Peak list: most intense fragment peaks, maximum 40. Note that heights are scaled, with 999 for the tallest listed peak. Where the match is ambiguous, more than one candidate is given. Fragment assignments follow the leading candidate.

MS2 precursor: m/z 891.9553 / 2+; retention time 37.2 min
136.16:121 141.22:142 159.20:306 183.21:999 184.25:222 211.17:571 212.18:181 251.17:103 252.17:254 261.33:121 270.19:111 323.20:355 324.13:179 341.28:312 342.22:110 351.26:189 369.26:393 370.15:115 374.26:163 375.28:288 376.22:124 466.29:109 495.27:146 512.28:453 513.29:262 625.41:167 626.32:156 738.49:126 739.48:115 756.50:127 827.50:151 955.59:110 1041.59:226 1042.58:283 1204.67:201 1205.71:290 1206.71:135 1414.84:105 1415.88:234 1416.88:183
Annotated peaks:
183.21  b2
512.28  y4
369.26  b4
341.28  a4
375.28  y3
252.17  b3-H2O
1041.59  y9
1204.67  y10
351.26  b4-H2O
625.41  y5
827.50  y15-H2O^2
495.27  y4-NH3
738.49  y6
136.16  Imm-Y
261.33  y2
370.15  b4+i
270.19  b3
466.29  b5
1414.84  y12
Top candidate: (pyro)-QASVPLYSTDILHNNK [almost certain]
Modified residues: cyclisation to pyroglutamate on the N-terminus | Monoisotopic mass: 1781.8948 Da | Error: +0.7 ppm | Bond coverage: 11 of 15 | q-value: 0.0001

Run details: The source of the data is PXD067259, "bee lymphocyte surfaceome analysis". The biological material was derived from Apis mellifera. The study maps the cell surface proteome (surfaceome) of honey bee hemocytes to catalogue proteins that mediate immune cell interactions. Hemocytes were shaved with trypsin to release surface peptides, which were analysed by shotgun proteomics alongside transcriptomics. Conditions of this sample: material: hemocytes; extract: cell-surface tryptic shaving peptides. Digest: trypsin. Fragmentation was carried out by HCD, with Orbitrap Exploris 240 as the instrument. Expect fragment mass errors of up to 0.5 m/z.